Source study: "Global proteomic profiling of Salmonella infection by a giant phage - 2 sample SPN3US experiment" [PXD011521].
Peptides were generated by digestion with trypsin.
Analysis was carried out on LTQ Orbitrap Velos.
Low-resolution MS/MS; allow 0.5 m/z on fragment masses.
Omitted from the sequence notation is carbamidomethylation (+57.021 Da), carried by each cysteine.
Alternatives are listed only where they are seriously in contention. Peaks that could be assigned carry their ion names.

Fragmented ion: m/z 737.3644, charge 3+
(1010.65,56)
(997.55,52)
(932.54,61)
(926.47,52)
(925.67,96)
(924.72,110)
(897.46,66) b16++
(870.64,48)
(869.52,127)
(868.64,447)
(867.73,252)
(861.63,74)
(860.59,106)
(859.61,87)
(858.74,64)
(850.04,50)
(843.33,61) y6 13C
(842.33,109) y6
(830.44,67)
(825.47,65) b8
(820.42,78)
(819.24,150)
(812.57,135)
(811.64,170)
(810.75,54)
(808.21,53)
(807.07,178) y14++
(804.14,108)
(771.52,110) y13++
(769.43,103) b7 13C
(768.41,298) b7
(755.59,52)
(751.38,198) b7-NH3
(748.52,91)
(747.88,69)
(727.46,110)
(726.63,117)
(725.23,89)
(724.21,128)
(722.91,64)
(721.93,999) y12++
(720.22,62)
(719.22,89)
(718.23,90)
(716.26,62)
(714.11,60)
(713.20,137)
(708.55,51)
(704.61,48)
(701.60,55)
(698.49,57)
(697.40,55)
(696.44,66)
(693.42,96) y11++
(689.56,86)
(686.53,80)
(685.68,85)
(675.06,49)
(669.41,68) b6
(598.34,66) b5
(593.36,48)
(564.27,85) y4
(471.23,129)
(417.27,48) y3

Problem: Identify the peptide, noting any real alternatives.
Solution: {"LENLQAVGPAFDLDYFQNR": "secure, 99%"}

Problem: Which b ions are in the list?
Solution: b5, b6, b7, b8 and b16.

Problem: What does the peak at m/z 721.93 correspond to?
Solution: m/z 721.93 = y12++; the last 12 residues (GPAFDLDYFQNR), charge 2+.

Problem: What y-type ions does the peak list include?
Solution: y3, y4, y6, y11, y12, y13 and y14.

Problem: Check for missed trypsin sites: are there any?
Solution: Zero missed sites.